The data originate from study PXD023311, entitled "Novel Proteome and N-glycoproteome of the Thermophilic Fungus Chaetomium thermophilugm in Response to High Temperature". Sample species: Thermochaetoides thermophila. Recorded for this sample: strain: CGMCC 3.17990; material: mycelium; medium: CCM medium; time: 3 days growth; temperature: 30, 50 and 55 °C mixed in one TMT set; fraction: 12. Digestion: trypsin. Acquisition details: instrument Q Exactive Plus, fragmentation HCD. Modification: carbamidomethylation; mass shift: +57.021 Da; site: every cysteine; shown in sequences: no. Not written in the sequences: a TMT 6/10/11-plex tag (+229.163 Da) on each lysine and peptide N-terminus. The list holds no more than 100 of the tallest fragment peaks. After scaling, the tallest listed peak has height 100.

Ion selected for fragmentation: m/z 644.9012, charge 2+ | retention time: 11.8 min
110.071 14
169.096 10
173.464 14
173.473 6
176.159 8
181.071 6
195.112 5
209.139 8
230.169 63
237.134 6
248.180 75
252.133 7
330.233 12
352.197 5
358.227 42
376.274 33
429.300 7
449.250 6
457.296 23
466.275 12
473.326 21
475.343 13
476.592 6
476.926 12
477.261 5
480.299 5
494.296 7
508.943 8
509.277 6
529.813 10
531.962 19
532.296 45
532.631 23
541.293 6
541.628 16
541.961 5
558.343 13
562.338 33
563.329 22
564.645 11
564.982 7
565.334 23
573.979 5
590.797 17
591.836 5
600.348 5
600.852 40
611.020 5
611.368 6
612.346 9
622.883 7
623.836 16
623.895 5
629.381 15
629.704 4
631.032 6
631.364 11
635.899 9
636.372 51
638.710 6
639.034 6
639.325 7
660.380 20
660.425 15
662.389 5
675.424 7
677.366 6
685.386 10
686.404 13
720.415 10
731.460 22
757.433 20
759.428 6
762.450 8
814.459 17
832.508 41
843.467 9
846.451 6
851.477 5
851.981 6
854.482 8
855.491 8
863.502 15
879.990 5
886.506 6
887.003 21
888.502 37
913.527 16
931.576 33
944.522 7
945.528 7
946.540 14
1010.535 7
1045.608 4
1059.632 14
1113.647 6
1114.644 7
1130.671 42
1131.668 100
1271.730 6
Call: QVTAGQVK (prob. 99%)
Mods: only the fixed ones; Error: -2.9 ppm; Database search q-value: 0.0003; Residues whose order the peaks leave open: none
Ions assigned: [(230.169, "cleaved tag"), (358.227, "b1"), (832.508, "y6"), (376.274, "y1"), (931.576, "y7"), (457.296, "b2"), (731.460, "y5"), (814.459, "b6"), (913.527, "b7"), (660.425, "y4"), (629.381, "b4"), (475.343, "y2"), (558.343, "b3"), (686.404, "b5"), (330.233, "a1"), (635.899, "precursor-H2O(2+)"), (429.300, "a2"), (611.368, "b4-H2O")]